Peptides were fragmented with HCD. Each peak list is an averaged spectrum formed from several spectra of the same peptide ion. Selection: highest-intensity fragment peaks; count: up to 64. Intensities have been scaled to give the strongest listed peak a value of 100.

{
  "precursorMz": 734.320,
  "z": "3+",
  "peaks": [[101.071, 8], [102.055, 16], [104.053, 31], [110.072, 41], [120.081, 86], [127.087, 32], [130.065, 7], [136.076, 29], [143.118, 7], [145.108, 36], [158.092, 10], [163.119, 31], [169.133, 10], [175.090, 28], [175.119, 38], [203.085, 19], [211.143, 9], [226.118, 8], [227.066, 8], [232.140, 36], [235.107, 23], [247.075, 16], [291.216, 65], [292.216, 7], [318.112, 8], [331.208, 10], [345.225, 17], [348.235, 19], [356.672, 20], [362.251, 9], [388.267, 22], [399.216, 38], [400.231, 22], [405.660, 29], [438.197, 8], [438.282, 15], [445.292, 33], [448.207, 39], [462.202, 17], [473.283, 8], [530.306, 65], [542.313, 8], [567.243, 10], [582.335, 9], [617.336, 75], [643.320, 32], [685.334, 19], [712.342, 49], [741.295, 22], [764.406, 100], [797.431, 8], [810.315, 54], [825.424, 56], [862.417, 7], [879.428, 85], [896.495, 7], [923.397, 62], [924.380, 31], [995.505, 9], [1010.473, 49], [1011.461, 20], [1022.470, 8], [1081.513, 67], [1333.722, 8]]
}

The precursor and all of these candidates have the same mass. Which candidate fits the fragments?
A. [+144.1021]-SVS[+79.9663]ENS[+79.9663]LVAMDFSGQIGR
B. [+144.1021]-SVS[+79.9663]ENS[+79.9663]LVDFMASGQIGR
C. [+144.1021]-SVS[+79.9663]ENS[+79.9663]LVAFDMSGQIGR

Option A: [+144.1021]-SVS[+79.9663]ENS[+79.9663]LVAMDFSGQIGR.

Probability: 0.95
Fragment annotation:
* 175.119 = y1
* 345.225 = y3
* 473.283 = y4
* 530.306 = y5
* 617.336 = y6
* 764.406 = y7
* 879.428 = y8
* 1010.473 = y9
* 1081.513 = y10
* 232.140 = b1
* 331.208 = b2
* 741.295 = b5
* 158.092 = y1-NH3
* 400.231 = b3-H3PO4
* 643.320 = b5-H3PO4
* 810.315 = b6-H3PO4
* 923.397 = b7-H3PO4
* 1022.470 = b8-H3PO4
* 175.090 = int AM-CO
* 203.085 = int AM
* 235.107 = int FS
* 247.075 = int MD
* 318.112 = int AMD
* 101.071 = immonium Q
* 102.055 = immonium E
* 104.053 = immonium M
* 120.081 = immonium F
* 145.108 = whole tag
* 1011.461 = y9 M+1